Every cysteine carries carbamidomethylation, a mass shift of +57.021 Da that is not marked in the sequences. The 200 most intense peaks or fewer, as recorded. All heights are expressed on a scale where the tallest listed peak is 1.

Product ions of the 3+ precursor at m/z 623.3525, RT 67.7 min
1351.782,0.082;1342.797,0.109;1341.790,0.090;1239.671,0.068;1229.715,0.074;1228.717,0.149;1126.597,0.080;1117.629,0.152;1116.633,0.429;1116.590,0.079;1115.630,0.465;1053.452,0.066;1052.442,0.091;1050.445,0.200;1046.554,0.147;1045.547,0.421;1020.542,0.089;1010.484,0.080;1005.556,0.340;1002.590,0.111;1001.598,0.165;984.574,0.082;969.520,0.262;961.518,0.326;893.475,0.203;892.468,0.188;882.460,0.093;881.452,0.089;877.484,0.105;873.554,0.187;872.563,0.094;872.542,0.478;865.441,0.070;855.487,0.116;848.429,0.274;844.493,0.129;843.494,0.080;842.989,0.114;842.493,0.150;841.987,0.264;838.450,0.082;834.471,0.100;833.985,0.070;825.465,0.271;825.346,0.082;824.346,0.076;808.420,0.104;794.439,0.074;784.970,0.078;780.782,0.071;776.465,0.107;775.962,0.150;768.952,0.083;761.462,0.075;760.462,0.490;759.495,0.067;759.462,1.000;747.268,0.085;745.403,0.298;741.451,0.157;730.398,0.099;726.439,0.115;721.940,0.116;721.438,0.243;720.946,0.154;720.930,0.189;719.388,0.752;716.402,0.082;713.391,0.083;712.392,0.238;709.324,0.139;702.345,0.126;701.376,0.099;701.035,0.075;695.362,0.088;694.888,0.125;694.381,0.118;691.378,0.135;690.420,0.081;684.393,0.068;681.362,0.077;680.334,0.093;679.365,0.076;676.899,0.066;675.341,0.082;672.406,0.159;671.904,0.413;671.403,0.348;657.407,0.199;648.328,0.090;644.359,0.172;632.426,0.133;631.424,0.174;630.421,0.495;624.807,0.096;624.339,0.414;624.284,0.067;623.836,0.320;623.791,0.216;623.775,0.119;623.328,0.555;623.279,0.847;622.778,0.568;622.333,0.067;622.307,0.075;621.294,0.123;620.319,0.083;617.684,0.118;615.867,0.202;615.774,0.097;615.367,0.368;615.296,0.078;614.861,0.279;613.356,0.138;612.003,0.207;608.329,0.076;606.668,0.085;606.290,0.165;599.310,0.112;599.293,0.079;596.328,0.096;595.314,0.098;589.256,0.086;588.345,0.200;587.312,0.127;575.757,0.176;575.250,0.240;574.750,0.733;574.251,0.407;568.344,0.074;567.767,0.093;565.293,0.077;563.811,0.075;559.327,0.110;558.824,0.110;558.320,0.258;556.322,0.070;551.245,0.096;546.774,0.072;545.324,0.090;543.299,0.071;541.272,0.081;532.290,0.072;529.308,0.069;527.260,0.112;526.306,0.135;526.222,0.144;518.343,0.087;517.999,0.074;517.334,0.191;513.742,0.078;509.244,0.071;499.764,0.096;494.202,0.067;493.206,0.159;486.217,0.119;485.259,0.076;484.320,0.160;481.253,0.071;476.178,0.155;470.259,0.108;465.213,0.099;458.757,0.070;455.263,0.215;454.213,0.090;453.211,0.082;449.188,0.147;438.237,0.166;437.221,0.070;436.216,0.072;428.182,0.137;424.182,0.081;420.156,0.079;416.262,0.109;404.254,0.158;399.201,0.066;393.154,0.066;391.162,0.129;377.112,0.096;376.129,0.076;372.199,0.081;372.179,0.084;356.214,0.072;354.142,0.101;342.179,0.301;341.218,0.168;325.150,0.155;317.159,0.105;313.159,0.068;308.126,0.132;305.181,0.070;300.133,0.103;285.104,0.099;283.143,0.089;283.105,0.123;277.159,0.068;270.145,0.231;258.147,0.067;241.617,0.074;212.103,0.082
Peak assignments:
404.254	y3+
517.334	y4+
630.421	y5+
759.462	y6+
872.542	y7+
1001.598	y8+
1115.630	y9+
558.320	y9++
1228.717	y10+
614.861	y10++
1341.790	y11+
671.403	y11++
720.930	y12++
784.970	y13++
841.987	y14++
300.133	b3+
428.182	b4+
527.260	b5+
258.147	y2-H2O+
741.451	y6-H2O+
984.574	y8-NH3+
775.962	y13-H2O++
283.105	b3-NH3+
509.244	b5-H2O+
617.684	parent-NH3+++
341.218	int QVL
342.179	int NQV
372.179	int ELE
455.263	int NQVL
470.259	int LINE
485.259	int ELEL
486.217	int NELE
558.824	y9++ iso1
559.327	y9++ iso2
615.367	y10++ iso1
615.867	y10++ iso2
631.424	y5+ iso1
632.426	y5+ iso2
671.904	y11++ iso1
672.406	y11++ iso2
721.438	y12++ iso1
721.940	y12++ iso2
760.462	y6+ iso1
761.462	y6+ iso2
776.465	y13-H2O++ iso1
842.493	y14++ iso1
842.989	y14++ iso2
843.494	y14++ iso3
1116.633	y9+ iso1
1117.629	y9+ iso2
1229.715	y10+ iso1
1342.797	y11+ iso1
Rank 1: GQNQVLINELELLKEK
Chance of being right: 99%
Modified residues: none; Elemental formula: C82H142N22O27; Calculated monoisotopic mass: 1867.0415 Da; Precursor mass error: -3.1 ppm; Matched intensity: 34%; Cleavages seen: 12 of 15; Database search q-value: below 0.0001; Measured neutral mass: 1867.036 Da; Order not fixed by the main ion series: G1-Q2, K14-K16

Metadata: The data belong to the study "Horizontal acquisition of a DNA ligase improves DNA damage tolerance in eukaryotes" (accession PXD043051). The biological material was derived from Adineta vaga. Recorded for this sample: material: whole animal soluble protein extract. Protease used: trypsin. Data acquired on timsTOF Pro.